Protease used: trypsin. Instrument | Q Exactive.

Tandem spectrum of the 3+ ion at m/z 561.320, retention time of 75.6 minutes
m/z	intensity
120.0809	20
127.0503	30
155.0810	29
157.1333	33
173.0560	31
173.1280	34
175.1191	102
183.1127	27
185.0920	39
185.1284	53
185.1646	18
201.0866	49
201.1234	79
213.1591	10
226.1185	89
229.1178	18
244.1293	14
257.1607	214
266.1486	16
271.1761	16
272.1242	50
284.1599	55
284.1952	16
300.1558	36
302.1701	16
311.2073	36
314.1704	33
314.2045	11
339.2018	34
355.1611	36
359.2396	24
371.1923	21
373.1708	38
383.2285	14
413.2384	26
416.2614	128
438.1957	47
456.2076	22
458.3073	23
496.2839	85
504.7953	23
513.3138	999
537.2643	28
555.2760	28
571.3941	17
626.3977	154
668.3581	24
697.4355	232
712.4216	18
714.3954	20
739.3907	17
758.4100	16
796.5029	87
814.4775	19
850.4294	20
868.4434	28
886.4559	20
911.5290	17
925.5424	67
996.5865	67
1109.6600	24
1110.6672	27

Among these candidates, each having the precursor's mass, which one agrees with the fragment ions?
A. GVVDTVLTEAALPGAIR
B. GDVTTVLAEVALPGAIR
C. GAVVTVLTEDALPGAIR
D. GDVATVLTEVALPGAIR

Selected: B, GDVTTVLAEVALPGAIR.

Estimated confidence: 0.99
Peak assignments: y1 175.12; y3 359.24; y4 416.26; y5 513.31; y5++ 257.16; y6 626.40; y7 697.44; y8 796.50; y9 925.54; y10 996.59; y11 1109.66; b2 173.06; b3 272.12; b4 373.17; b9 886.46; y2-NH3 271.18; y5-NH3 496.28; b4-H2O 355.16; b5-H2O 456.21; b6-H2O 555.28; b7-H2O 668.36; b8-H2O 739.39; b9-H2O 868.44; a3 244.13; internal PG 155.08; internal LA-CO 157.13; internal VT-CO 173.13; internal VT-H2O 183.11; internal LA 185.13; internal VL-CO 185.16; internal AE 201.09; internal VT 201.12; internal VL 213.16; internal PGA 226.12; internal EV 229.12; internal VTT-H2O 284.16; internal VLA 284.20; internal AEV 300.16; internal VTT 302.17; internal LAE 314.17; internal TVL 314.20; internal ALPG 339.20; internal AEVA 371.19; internal VLAE 413.24; y11 13C 1110.67